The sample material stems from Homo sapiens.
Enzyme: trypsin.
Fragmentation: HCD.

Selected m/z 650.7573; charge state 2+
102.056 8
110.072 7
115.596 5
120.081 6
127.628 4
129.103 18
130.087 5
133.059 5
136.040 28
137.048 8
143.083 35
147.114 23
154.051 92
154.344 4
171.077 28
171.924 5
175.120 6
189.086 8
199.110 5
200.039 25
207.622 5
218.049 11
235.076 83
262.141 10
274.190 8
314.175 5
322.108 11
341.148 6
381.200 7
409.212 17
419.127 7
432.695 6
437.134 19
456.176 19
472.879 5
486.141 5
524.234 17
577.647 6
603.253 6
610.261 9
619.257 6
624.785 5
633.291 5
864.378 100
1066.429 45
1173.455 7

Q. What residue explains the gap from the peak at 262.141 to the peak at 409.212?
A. The spacing of 147.071 matches phenylalanine (F), whose residue mass is 147.068.

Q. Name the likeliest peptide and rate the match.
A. SM[Oxidation]SDPDQDFDK
Chance of being right: 99%

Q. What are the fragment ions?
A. immonium F 120.081 | y(1)-H2O 129.103 | y(1)-NH3 130.087 | y(1) 147.114 | b(2)-CH4SO 171.077 | b(2) 235.076 | y(2) 262.141 | b(3) 322.108 | internal PDQ 341.148 | y(3) 409.212 | b(4)-H2O 419.127 | y(7)^2+ 432.695 | b(4) 437.134 | internal DPDQ 456.176 | y(4) 524.234 | y(7) 864.378 | y(9) 1066.429

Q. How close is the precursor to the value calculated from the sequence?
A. Against the calculated m/z of 650.7535, the error is +5.8 ppm.

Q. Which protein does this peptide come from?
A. Serine/threonine-protein kinase MRCK beta (CDC42BPB, Q9Y5S2), residues 1657 to 1667.

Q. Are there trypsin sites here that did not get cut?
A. No site was missed.